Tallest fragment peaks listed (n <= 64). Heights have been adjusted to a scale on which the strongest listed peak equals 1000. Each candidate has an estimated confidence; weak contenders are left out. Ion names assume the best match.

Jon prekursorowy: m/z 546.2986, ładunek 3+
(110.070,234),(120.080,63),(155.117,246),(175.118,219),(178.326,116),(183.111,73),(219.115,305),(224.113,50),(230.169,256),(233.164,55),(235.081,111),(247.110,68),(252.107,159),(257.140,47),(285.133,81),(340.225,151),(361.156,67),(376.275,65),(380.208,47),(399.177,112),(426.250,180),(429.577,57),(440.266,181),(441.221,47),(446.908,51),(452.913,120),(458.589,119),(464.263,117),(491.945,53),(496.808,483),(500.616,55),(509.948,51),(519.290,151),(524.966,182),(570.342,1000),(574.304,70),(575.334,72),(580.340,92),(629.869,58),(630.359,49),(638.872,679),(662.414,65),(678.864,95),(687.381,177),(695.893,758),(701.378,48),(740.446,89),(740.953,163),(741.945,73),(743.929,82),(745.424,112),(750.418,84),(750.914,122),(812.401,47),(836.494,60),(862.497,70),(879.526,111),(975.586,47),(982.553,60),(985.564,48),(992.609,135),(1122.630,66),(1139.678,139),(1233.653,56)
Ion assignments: 175.12 is y1 +R | 340.23 is y3(2+) +FK[TMT6plex] | 879.53 is y5 +AE | 440.27 is y5(2+) | 992.61 is y6 +I | 496.81 is y6(2+) | 1139.68 is y7 +F | 570.34 is y7(2+) | 638.87 is y8(2+) +H | 426.25 is y8(3+) | 695.89 is y9(2+) +N | 464.26 is y9(3+) | 745.42 is y10(2+) +V | 247.11 is b2 +M[Oxidation]V | 361.16 is b3 +N | 662.41 is y3-17 | 862.50 is y5-17 | 975.59 is y6-17 | 629.87 is y8-18(2+) | 630.36 is y8-17(2+) | 687.38 is y9-17(2+) | 183.11 is b2-64 | 219.12 is a2 | 524.97 is parent-64(3+) | 224.11 is int(NH-28) | 252.11 is int(NH) | 257.14 is int(HF-28) | 285.13 is int(HF) | 399.18 is int(NHF) | 110.07 is immonium H | 120.08 is immonium F | 230.17 is tag ion
Putative peptide: M[Oxidation]VNHFIAEFK[TMT6plex]R (99%)
PTMs: oxidation on M1 and a TMT 6/10/11-plex tag on K10
Elemental formula: C72[13C]4H118N19[15N]O18S
Theoretical neutral mass: 1635.8758 Da
Precursor mass error: -1.1 ppm
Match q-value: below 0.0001
Protein: Heat shock cognate 71 kDa protein (HSPA8, P11142)
Position in protein: 237-247
Organism: Homo sapiens
Observed mass: 1635.874 Da
Order taken from the database: A7-E8, F9-K10

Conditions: This sample is of Homo sapiens origin. Sample details: material: cultured cells. Proteolytic enzyme: trypsin. Acquisition: HCD on Orbitrap Fusion Lumos.